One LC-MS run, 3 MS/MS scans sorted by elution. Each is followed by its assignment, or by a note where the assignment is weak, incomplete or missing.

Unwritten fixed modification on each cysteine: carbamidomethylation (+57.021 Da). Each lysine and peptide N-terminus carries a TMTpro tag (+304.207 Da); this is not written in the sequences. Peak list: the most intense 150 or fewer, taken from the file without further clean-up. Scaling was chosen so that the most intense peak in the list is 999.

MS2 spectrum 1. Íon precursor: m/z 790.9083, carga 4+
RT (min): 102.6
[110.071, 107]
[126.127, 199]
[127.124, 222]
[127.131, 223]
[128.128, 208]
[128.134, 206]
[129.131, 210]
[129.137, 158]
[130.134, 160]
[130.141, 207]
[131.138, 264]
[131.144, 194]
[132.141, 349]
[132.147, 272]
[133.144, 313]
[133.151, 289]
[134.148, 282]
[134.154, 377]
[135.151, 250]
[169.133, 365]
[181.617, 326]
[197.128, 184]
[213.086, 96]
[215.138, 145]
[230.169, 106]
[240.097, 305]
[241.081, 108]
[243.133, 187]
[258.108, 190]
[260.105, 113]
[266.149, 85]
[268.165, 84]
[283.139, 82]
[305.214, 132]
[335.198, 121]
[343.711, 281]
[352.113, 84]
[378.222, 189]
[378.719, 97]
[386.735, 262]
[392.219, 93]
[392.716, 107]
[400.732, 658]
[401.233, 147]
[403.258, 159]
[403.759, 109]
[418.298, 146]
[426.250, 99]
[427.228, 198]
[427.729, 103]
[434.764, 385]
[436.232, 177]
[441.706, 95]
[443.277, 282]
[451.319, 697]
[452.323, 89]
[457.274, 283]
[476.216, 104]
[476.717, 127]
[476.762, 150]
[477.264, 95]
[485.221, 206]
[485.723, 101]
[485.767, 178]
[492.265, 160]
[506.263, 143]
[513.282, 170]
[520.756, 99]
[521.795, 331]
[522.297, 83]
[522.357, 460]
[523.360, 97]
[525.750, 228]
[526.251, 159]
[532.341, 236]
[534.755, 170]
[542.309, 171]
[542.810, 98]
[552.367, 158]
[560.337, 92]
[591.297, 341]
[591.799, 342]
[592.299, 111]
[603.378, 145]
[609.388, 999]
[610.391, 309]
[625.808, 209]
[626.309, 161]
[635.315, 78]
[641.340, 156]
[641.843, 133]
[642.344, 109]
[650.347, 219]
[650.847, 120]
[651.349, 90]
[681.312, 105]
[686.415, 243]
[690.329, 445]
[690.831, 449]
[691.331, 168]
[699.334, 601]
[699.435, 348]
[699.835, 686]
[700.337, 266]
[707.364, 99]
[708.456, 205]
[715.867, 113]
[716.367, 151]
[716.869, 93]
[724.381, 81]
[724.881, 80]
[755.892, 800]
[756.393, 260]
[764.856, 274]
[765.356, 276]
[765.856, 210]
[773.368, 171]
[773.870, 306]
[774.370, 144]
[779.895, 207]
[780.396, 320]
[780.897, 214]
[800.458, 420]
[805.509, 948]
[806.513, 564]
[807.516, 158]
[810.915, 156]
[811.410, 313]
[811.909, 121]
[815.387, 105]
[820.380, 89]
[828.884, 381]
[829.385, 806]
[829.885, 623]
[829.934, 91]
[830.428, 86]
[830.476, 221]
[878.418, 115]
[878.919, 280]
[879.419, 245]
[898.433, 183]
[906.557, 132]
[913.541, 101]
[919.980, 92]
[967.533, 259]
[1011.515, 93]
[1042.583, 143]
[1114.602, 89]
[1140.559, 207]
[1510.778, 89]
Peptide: S[+79.9663]SVSHSVLSEMQVIEQETPVSAK (confidence 0.45); SS[+79.9663]VSHSVLSEMQVIEQETPVSAK (confidence 0.40); SSVS[+79.9663]HSVLSEMQVIEQETPVSAK (confidence 0.15)
The site of the modification is ambiguous.
Peak labels, taking the likeliest candidate:
451.319: y1
522.357: y2
609.388: y3
708.456: y4
805.509: y5
403.258: y5^2
906.557: y6
651.349: y21^4
441.706: b5^2
485.221: b6^2
534.755: b7^2
591.297: b8^2
699.334: b10^2
764.856: b11^2
828.884: b12^2
878.418: b13^2
560.337: b3-H3PO4
392.716: b5-H3PO4^2
436.232: b6-H3PO4^2
476.216: b6-H2O^2
485.767: b7-H3PO4^2
525.750: b7-H2O^2
542.309: b8-H3PO4^2
625.808: b9-H2O^2
650.347: b10-H3PO4^2
690.329: b10-H2O^2
715.867: b11-H3PO4^2
779.895: b12-H3PO4^2
110.071: imm(H)
305.214: whole tag
126.127: reporter ion
127.124: reporter ion
127.131: reporter ion
128.128: reporter ion
128.134: reporter ion
129.131: reporter ion
129.137: reporter ion
130.134: reporter ion
130.141: reporter ion
131.138: reporter ion
131.144: reporter ion
132.141: reporter ion
132.147: reporter ion
133.144: reporter ion
133.151: reporter ion
134.148: reporter ion
134.154: reporter ion
135.151: reporter ion
403.759: y5^2 M+1
452.323: y1 M+1
485.723: b6^2 M+1
523.360: y2 M+1
526.251: b7-H2O^2 M+1
542.810: b8-H3PO4^2 M+1
591.799: b8^2 M+1
592.299: b8^2 M+2
610.391: y3 M+1
626.309: b9-H2O^2 M+1
650.847: b10-H3PO4^2 M+1
690.831: b10-H2O^2 M+1
691.331: b10-H2O^2 M+2
699.835: b10^2 M+1
700.337: b10^2 M+2
716.367: b11-H3PO4^2 M+1
716.869: b11-H3PO4^2 M+2
765.356: b11^2 M+1
765.856: b11^2 M+2
780.396: b12-H3PO4^2 M+1
780.897: b12-H3PO4^2 M+2
806.513: y5 M+1
807.516: y5 M+2

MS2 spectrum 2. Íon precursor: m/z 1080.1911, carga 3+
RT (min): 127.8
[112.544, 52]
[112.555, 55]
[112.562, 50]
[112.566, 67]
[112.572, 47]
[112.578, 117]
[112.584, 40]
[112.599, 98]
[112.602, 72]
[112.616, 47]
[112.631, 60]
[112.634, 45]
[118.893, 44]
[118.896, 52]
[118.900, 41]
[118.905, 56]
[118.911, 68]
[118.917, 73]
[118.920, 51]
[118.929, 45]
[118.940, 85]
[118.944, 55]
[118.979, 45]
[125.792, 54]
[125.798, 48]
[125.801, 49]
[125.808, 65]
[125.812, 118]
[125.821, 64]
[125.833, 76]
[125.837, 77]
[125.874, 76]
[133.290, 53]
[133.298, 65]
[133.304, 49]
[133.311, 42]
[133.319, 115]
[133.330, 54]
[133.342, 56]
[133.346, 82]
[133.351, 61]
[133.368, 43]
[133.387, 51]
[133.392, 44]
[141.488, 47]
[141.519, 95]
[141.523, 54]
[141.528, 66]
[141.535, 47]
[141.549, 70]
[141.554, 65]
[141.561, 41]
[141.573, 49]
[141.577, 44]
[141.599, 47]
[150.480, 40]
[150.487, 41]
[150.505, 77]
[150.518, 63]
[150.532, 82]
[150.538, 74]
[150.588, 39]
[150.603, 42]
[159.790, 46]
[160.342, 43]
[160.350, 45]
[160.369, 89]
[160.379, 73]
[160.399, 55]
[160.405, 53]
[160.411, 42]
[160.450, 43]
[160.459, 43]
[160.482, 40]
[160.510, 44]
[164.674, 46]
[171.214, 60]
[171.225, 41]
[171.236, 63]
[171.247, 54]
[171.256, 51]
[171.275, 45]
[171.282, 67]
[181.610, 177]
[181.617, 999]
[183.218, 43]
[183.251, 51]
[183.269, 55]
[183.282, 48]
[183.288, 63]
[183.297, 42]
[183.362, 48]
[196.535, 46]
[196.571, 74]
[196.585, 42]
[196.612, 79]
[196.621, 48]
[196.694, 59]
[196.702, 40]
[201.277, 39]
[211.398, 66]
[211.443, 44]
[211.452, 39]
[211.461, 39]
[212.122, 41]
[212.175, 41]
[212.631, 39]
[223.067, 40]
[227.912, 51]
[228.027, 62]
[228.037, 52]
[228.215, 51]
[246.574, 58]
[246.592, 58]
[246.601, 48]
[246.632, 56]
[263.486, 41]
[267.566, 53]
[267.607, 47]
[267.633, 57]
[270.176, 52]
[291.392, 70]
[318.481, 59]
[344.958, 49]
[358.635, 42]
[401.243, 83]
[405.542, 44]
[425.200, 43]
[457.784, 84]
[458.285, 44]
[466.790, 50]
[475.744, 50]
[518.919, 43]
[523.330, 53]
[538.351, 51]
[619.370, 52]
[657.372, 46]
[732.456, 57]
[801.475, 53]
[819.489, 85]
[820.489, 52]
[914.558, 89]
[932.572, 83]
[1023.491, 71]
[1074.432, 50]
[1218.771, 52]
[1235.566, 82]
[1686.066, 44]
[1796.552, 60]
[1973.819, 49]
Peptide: TGGVLSLIDCTLIEEPDAS[+79.9663]DDDSK (confidence 0.85)
Formula: C121[13C]14H223N28[15N]4O54PS
Peak labels:
538.351: y2
619.370: b4
732.456: b5
819.489: b6
932.572: b7
1023.491: y7-H3PO4
1235.566: y9-H3PO4
801.475: b6-H2O
914.558: b7-H2O
820.489: b6 M+1

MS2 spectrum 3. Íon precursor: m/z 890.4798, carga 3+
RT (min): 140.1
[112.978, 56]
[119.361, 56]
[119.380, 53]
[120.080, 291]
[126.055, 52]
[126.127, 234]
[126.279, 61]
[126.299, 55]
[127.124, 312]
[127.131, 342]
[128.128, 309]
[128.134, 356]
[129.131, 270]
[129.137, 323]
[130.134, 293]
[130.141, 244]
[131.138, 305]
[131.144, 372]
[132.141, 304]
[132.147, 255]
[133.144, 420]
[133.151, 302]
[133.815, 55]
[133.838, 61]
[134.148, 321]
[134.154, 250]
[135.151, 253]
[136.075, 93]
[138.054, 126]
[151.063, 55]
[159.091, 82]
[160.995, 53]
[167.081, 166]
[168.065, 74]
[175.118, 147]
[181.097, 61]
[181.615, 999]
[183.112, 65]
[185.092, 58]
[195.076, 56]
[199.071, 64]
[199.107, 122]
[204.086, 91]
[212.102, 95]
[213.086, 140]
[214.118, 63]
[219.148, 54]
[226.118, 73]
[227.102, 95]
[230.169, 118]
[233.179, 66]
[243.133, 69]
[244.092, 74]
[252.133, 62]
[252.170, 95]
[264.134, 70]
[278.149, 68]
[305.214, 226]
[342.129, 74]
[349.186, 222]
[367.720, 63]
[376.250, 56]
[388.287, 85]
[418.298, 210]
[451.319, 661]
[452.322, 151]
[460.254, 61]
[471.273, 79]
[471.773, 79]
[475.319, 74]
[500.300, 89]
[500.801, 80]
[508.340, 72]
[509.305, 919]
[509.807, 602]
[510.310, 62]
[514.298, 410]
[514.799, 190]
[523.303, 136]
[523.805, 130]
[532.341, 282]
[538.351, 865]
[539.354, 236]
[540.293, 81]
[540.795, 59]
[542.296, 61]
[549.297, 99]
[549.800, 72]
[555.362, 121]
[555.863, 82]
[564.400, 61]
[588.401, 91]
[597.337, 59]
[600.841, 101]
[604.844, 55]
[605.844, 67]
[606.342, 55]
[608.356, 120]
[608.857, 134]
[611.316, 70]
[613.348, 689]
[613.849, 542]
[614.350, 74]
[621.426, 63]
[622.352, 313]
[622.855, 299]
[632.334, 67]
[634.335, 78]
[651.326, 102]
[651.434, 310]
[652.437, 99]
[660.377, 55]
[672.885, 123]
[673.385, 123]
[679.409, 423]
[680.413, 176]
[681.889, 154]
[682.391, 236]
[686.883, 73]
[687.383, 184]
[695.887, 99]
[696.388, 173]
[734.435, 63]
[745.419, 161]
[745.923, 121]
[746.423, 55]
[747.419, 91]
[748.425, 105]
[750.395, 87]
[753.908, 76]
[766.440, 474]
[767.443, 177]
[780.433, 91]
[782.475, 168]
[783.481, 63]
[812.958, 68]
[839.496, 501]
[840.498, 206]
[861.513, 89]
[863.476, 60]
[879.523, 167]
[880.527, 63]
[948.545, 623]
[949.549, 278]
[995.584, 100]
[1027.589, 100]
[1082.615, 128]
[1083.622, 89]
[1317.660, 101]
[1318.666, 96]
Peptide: LNFSIS[+79.9663]PPTFVSGVGMLSK (confidence 0.99)
Formula: C107[13C]14H196N23[15N]4O35PS
Peak labels:
451.319: y1
538.351: y2
651.434: y3
782.475: y4
839.496: y5
995.584: y7
1082.615: y8
418.298: b1
532.341: b2
679.409: b3
766.440: b4
879.523: b5
748.425: b4-H2O
861.513: b5-H2O
948.545: b6-H3PO4
214.118: GVG internal
542.296: PPTFV internal
120.080: imm(F)
305.214: whole tag
126.127: reporter ion
127.124: reporter ion
127.131: reporter ion
128.128: reporter ion
128.134: reporter ion
129.131: reporter ion
129.137: reporter ion
130.134: reporter ion
130.141: reporter ion
131.138: reporter ion
131.144: reporter ion
132.141: reporter ion
132.147: reporter ion
133.144: reporter ion
133.151: reporter ion
134.148: reporter ion
134.154: reporter ion
135.151: reporter ion
452.322: y1 M+1
539.354: y2 M+1
652.437: y3 M+1
680.413: b3 M+1
767.443: b4 M+1
783.481: y4 M+1
840.498: y5 M+1
880.527: b5 M+1
949.549: b6-H3PO4 M+1
1083.622: y8 M+1

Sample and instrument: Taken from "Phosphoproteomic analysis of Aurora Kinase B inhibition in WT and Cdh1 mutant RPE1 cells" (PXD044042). The sample under study is from Homo sapiens. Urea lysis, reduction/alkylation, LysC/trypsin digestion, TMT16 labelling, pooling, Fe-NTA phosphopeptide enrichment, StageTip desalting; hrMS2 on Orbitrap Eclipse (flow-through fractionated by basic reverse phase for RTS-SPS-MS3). Experimental condition: strain: RPE1; material: cells; tmt mix: wild type and Cdh1 mutant, barasertib and untreated. The enzyme used for digestion was trypsin. For these measurements the instrument was Orbitrap Eclipse and fragmentation was done by HCD.